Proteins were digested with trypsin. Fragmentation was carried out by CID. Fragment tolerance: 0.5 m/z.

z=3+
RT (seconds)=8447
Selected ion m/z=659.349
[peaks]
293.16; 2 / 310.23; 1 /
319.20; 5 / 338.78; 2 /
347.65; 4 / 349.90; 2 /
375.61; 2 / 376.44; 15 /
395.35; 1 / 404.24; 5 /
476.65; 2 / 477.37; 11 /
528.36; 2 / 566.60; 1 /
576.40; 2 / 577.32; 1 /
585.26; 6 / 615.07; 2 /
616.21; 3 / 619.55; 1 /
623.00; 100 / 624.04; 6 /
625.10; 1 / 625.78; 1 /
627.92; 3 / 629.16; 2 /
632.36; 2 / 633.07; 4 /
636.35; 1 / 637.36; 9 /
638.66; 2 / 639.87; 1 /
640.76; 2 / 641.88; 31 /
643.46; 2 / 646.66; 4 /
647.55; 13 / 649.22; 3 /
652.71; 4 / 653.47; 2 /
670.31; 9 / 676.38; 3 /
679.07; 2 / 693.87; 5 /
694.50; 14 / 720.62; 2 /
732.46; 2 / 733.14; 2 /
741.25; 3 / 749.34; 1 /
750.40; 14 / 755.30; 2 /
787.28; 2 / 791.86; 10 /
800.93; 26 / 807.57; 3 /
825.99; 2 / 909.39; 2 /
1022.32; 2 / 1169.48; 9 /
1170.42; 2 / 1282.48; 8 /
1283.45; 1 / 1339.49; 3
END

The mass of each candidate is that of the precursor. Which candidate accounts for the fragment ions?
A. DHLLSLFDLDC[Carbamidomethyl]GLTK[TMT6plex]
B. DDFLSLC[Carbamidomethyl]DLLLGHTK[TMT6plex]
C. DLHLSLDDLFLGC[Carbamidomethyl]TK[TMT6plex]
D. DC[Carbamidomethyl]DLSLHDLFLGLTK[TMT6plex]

C, which is DLHLSLDDLFLGC[Carbamidomethyl]TK[TMT6plex].

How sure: confident, 99%
Explained peaks: y1 = 376.44, y2 = 477.37, y3 = 637.36, y3 2+ = 319.20, y4 = 694.50, y4 2+ = 347.65, y5 = 807.57, y5 2+ = 404.24, y9 2+ = 649.22, b8 = 909.39, b9 = 1022.32, b10 = 1169.48, b10 2+ = 585.26, b11 = 1282.48, b11 2+ = 641.88, b12 2+ = 670.31, b13 2+ = 750.40, b14 2+ = 800.93, y4-H2O = 676.38, b14-H2O 2+ = 791.86, b10 M+1 = 1170.42, b11 M+1 = 1283.45